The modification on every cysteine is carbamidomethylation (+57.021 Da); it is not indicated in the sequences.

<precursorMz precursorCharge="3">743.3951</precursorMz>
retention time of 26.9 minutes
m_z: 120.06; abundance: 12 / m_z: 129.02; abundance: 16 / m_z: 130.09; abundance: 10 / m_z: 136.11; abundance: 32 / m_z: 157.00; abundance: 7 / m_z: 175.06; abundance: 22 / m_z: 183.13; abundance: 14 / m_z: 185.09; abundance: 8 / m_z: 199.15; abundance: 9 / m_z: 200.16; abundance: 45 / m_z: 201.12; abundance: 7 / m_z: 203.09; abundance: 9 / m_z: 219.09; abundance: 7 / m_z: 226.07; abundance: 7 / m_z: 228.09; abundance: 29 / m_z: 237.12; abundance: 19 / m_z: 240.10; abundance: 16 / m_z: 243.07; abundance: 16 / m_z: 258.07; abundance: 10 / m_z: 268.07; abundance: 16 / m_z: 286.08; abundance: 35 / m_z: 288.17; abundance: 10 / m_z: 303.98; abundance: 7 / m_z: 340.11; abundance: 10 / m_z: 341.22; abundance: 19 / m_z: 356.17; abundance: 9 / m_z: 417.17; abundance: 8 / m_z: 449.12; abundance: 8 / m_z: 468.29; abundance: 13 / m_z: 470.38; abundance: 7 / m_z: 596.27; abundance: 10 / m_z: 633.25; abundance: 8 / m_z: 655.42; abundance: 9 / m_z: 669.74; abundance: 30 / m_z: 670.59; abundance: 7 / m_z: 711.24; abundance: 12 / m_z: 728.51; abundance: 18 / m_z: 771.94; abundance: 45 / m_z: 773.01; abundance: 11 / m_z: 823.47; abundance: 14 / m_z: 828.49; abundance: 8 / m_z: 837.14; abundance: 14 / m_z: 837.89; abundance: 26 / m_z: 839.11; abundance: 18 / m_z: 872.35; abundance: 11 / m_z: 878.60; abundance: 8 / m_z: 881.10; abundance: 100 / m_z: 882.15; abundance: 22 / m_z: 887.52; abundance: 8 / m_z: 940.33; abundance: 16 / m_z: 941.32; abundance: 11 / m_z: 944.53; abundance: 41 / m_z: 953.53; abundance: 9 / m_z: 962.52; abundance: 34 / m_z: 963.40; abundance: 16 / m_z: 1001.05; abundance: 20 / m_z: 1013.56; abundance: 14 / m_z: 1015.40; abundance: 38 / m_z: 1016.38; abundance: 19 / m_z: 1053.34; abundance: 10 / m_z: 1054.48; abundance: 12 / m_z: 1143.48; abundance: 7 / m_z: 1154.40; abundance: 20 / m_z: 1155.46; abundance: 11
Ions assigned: 175.06 is y1+, 288.17 is y2+, 417.17 is y3+, 633.25 is y5+, 1015.40 is y8+, 1143.48 is y9+, 823.47 is y13++, 887.52 is y14++, 944.53 is y15++, 1001.05 is y16++, 228.09 is b2+, 341.22 is b3+, 157.00 is y1-H2O+, 878.60 is y14-H2O++, 200.16 is a2+, 136.11 is immonium Y, 1016.38 is y8+ 13C
Leading candidate: NLINQYPIEKPWVTDEIR
Confidence: 99%
Modifications: none
Calculated mass: 2227.1637 Da
Mass error: -0.1 ppm
Matched intensity: 31%
From protein: DNA-binding protein K10 (fs(1)K10, P13468)
Residues: 361-378
Protein's organism: Drosophila melanogaster
Measured neutral mass: 2227.163 Da
Order taken from the database: N1-L2, Y6-E9, P11-V13, T14-D15

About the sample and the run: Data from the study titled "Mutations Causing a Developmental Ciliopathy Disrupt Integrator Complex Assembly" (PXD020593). Organisms in this study: Drosophila melanogaster and Homo sapiens. Sample conditions: strain: S2. Proteins were cut into peptides with trypsin. For these measurements the instrument was Orbitrap Fusion. Fragment tolerance: 0.5 m/z.